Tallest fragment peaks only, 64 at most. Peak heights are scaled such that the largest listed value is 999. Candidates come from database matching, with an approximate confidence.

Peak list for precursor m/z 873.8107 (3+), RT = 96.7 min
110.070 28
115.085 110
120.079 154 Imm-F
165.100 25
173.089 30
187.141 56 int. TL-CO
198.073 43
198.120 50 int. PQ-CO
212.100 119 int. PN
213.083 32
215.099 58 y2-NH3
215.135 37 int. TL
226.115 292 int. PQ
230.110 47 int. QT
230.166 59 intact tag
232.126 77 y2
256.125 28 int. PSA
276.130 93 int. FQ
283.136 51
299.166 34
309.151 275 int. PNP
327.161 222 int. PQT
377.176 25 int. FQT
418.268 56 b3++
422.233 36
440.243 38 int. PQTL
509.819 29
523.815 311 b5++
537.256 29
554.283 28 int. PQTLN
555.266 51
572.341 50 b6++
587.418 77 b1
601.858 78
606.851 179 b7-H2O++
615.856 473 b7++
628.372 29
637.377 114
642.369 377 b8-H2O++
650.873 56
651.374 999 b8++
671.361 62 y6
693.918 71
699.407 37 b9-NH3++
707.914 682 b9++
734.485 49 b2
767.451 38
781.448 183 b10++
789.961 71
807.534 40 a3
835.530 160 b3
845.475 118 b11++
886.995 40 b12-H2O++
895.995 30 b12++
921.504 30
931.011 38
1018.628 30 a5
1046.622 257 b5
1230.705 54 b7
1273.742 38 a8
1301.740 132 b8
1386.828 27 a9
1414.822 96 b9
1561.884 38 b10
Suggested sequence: (+229.16)-K(+229.16)FTPNPSAIFQTSAPQTLNV (confidence 0.99)
Elemental formula: C114[13C]8H193N27[15N]2O34; Calculated mass: 2618.4474 Da; Precursor error: -14.2 ppm; Backbone bonds with an ion: 13 of 19; Organism: Mus musculus; Observed mass: 2618.410 Da; Order not shown by the fragments: P4-N5, S13-A14, P15-L18, N19-V20

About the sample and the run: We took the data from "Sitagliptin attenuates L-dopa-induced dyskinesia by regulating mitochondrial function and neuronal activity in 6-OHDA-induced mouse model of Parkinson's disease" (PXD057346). This sample is of Mus musculus origin. Recorded for this sample: run type: fraction series; material: striatum; mixed conditions: vehicle + L-dopa and sitagliptin + L-dopa; fraction: fraction 05. The enzyme used for digestion was trypsin. Instrument: Orbitrap Exploris 240 (fragmentation by HCD).